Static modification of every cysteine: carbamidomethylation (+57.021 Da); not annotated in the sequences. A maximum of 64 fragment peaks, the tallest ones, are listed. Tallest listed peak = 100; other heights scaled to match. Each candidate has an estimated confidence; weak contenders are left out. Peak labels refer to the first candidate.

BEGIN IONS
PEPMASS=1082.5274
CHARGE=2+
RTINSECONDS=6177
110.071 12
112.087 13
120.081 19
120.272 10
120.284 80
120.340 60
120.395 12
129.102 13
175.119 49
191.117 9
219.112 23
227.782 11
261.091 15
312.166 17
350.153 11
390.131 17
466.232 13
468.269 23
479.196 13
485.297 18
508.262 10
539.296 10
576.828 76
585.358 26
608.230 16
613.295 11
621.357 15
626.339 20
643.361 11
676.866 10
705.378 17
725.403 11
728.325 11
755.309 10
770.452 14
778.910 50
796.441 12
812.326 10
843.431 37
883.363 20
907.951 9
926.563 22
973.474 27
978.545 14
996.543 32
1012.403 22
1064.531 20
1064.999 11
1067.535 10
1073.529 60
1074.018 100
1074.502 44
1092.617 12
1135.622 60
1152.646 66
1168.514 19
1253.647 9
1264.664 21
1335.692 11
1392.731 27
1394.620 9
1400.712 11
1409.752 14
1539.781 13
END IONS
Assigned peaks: -
Call: none found

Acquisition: Origin (species): Mus musculus. Cleavage enzyme: trypsin. Recorded with HCD fragmentation (instrument: Orbitrap Exploris 480).